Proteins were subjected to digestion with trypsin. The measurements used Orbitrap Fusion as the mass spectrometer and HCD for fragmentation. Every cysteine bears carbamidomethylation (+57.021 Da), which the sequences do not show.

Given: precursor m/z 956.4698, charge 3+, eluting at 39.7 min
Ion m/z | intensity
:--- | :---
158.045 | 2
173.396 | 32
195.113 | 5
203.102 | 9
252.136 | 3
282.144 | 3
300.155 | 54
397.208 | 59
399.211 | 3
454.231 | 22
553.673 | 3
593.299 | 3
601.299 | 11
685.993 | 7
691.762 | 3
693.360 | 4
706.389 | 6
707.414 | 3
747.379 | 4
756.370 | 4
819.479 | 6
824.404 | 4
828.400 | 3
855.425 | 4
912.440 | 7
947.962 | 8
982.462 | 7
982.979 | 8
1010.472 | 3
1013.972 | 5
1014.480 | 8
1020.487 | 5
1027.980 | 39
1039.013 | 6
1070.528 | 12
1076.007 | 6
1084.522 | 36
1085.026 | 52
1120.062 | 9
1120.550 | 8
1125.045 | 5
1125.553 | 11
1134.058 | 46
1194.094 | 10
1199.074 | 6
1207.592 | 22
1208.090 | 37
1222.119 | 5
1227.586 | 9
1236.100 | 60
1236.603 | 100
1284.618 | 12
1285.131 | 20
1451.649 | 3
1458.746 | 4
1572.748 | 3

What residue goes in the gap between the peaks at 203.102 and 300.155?
With a residue mass of 97.053, proline (P) matches the gap of 97.053.

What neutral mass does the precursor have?
2866.388 Da, where the mass equals 3 times (m/z − 1.00728).

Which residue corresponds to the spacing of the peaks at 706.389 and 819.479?
They sit 113.090 apart, and that matches leucine or isoleucine (L/I) (residue mass 113.084).

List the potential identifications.
PLSTGHILSNSFGFGGHNACIVFGPPPS
Est. probability: 0.99
Other contenders: n/a

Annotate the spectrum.
int(PP) at 195.113, y_2 at 203.102, int(GPP) at 252.136, y_3-18 at 282.144, y_3 at 300.155, y_4 at 397.208, y_5 at 454.231, b_6 at 593.299, y_6 at 601.299, b_7 at 706.389, b_8 at 819.479, b_17^2 at 855.425, b_18^2 at 912.440, b_19^2 at 947.962, b_20^2 at 1027.980, b_21-17^2 at 1076.007, b_21^2 at 1084.522, b_21^2 isotope at 1085.026, b_22-18^2 at 1125.045, b_22-17^2 at 1125.553, b_22^2 at 1134.058, b_23-17^2 at 1199.074, b_23^2 at 1207.592, b_23^2 isotope at 1208.090, b_24-17^2 at 1227.586, b_24^2 at 1236.100, b_24^2 isotope at 1236.603, b_25^2 at 1284.618, b_25^2 isotope at 1285.131, b_14 at 1458.746